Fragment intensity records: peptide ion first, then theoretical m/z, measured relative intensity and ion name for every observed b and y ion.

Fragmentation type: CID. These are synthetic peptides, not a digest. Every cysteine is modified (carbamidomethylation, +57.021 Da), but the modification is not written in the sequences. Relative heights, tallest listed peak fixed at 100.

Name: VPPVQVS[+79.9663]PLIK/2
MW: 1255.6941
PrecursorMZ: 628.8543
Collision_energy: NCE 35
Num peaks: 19
197.128 4 b2
260.197 3 y2
294.181 2 b3
373.281 2 y3
393.250 3 b4
470.334 9 y4
482.267 6 y8++
521.308 4 b5
530.794 23 y9++
579.320 100 y10++
620.377 19 b6
637.332 3 y5
736.400 3 y6
864.459 1 y7
884.428 2 b8
963.527 3 y8
997.512 2 b9
1060.580 30 y9
1110.596 2 b10

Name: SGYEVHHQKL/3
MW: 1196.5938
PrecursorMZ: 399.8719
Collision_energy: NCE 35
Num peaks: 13
145.061 8 b2
263.161 5 y4++
308.124 4 b3
331.690 4 y5++
381.224 19 y6++
388.255 7 y3
437.167 17 b4
445.746 21 y7++
525.314 5 y4
527.277 100 y8++
533.757 9 b9++
555.788 46 y9++
662.373 1 y5

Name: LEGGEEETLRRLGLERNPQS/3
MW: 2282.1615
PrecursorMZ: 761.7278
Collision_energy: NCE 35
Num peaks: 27
243.134 17 b2
331.161 17 y3
585.323 50 y10++
601.305 58 y5
615.262 17 b6
635.823 50 b11++
663.373 8 y11++
692.365 17 b12++
719.916 17 y12++
720.876 67 b13++
730.348 25 y6
744.305 25 b7
770.439 33 y13++
777.418 25 b14++
834.961 42 y14++
841.939 92 b15++
843.432 33 y7
899.482 67 y15++
900.453 58 y8
919.990 25 b16++
977.011 58 b17++
992.514 33 y17++
1013.537 100 y9
1021.025 92 y18++
1025.537 8 b18++
1085.546 25 y19++
1114.537 17 b10

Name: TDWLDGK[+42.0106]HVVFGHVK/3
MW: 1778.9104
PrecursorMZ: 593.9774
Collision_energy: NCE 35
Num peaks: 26
217.082 15 b2
343.703 1 y6++
383.240 3 y3
393.237 1 y7++
403.161 19 b3
440.262 4 y4
461.767 8 y8++
498.233 6 b8++
516.245 15 b4
546.819 3 y9++
547.767 5 b9++
575.330 44 y10++
587.330 14 y5
631.272 5 b5
632.844 57 y11++
670.835 2 b11++
686.398 8 y6
688.294 3 b6
689.385 100 y12++
767.875 4 b13++
782.425 88 y13++
785.467 4 y7
817.410 4 b14++
839.939 14 y14++
858.399 1 b7
922.526 2 y8

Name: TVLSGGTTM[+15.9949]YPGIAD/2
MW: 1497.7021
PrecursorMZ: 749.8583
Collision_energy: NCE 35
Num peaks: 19
314.207 14 b3
318.166 3 y3
401.239 6 b4
458.261 6 b5
472.240 94 y5
616.330 26 b7
635.304 89 y6
717.378 20 b8
782.339 9 y7
864.413 74 b9
883.387 20 y8
984.434 6 y9
1027.476 100 b10
1041.456 3 y10
1098.477 11 y11
1124.529 3 b11
1181.551 14 b12
1185.509 26 y12
1294.635 74 b13

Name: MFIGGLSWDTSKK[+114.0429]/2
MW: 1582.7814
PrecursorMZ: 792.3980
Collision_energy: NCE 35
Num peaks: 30
261.156 8 y1
279.116 17 b2
389.251 10 y2
392.200 9 b3
449.222 3 b4
476.283 13 y3
483.238 2 y7++
506.243 14 b5
539.780 4 y8++
568.291 5 y9++
577.330 29 y4
596.801 17 y10++
619.327 18 b6
653.344 87 y11++
662.324 3 b12++
692.357 36 y5
706.359 10 b7
726.878 19 y12++
878.437 50 y6
892.439 4 b8
965.469 100 y7
1007.466 14 b9
1078.553 17 y8
1108.513 5 b10
1135.574 25 y9
1192.596 68 y10
1195.545 2 b11
1305.680 19 y11
1323.640 9 b12
1452.748 1 y12

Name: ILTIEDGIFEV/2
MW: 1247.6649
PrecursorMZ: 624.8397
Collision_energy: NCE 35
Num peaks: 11
247.129 27 y2
328.223 6 b3
394.197 18 y3
441.307 12 b4
507.281 100 y4
570.350 18 b5
679.330 21 y6
855.482 45 b8
921.456 3 y8
1002.551 39 b9
1131.593 15 b10

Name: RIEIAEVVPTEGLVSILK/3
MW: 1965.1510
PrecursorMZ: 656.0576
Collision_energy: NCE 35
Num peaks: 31
260.197 2 y2
356.703 3 b6++
373.281 3 y3
399.235 2 b3
406.237 42 b7++
455.771 46 b8++
460.313 11 y4
504.298 1 b9++
512.319 2 b4
528.819 100 y10++
554.822 2 b10++
559.381 5 y5
578.353 10 y11++
583.356 2 b5
619.343 8 b11++
627.887 11 y12++
647.854 9 b12++
672.465 2 y6
692.408 1 y13++
704.396 9 b13++
712.399 17 b6
729.487 11 y7
753.930 15 b14++
797.446 9 b15++
811.467 49 b7
853.988 4 b16++
858.529 3 y8
910.536 81 b8
959.577 3 y9
1056.630 71 y10
1155.698 1 y11

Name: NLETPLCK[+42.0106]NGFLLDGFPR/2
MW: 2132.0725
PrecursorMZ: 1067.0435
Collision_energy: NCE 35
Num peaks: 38
357.177 5 b3
419.240 2 y3
458.225 12 b4
476.262 26 y4
591.289 26 y5
658.819 2 b11++
668.361 4 b6
704.373 28 y6
733.366 6 y12++
771.903 3 b13++
789.909 1 y13++
817.457 25 y7
828.392 5 b7
829.416 5 b14++
838.435 100 y14++
888.959 83 y15++
931.461 6 b16++
953.480 17 y16++
964.525 10 y8
998.498 10 b8
1010.022 10 y17++
1021.547 29 y9
1112.541 11 b9
1135.589 32 y10
1169.562 4 b10
1305.695 22 y11
1316.630 9 b11
1429.714 9 b12
1465.726 19 y12
1542.798 12 b13
1578.810 3 y13
1657.825 20 b14
1675.862 63 y14
1714.847 2 b15
1776.910 12 y15
1861.915 14 b16
1905.953 3 y16
1958.968 3 b17

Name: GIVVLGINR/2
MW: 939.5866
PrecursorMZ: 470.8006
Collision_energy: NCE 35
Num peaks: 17
171.113 6 b2
175.119 1 y1
270.181 21 b3
289.162 10 y2
336.214 1 y6++
369.250 32 b4
385.748 21 y7++
402.246 15 y3
442.290 2 y8++
459.267 100 y4
482.334 67 b5
539.355 13 b6
572.352 41 y5
652.439 10 b7
671.420 32 y6
766.482 2 b8
770.488 15 y7

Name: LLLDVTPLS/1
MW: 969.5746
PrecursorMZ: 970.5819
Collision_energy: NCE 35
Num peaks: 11
316.187 5 y3
417.234 20 y4
455.286 6 b4
516.303 3 y5
554.355 7 b5
631.330 3 y6
655.403 100 b6
744.414 10 y7
752.455 9 b7
857.498 5 y8
865.539 52 b8